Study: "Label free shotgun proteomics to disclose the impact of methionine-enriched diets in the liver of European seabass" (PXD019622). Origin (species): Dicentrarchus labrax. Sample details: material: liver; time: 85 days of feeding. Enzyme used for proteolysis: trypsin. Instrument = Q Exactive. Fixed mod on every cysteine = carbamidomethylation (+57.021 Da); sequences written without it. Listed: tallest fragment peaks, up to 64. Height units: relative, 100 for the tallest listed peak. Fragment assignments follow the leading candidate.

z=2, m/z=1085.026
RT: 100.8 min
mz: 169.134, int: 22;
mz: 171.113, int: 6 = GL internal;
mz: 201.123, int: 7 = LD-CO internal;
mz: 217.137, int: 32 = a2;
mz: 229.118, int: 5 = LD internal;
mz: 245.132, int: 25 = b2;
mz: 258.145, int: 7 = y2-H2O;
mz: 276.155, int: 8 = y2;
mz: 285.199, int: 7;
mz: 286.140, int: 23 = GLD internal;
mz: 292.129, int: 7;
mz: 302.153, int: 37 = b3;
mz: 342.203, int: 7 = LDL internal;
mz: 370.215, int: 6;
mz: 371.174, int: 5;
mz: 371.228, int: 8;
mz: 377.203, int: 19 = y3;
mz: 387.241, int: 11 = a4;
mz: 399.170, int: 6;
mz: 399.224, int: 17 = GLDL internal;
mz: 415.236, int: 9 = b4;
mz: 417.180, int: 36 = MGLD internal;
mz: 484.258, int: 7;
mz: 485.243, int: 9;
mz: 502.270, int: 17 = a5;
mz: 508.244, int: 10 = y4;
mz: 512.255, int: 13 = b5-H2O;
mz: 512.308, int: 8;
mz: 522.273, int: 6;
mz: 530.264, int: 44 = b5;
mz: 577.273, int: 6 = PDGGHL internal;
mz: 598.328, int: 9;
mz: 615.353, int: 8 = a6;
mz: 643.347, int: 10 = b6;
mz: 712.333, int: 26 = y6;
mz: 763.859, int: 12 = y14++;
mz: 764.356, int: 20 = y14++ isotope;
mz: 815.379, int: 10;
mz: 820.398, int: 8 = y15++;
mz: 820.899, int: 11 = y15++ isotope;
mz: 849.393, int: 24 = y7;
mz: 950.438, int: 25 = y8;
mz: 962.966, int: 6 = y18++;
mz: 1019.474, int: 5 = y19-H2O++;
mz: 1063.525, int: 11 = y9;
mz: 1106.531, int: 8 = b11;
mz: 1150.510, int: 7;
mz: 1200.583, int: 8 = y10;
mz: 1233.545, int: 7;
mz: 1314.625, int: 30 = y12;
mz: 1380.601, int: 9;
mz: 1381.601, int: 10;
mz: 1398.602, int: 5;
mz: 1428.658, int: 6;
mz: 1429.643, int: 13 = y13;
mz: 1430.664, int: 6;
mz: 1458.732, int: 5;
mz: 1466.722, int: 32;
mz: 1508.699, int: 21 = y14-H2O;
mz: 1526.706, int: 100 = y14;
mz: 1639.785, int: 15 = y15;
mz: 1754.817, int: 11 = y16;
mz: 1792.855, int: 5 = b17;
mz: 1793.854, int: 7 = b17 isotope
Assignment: IMGLDLPDGGHLTHGFMTEK [99%]
Elemental formula: C95H149N25O29S2; Theoretical neutral mass: 2168.0394 Da; Bonds covered: 15 of 19; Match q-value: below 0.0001; Neutral mass: 2168.037 Da; Order not fixed by the main ion series: I1-M2, G15-F16, E19-K20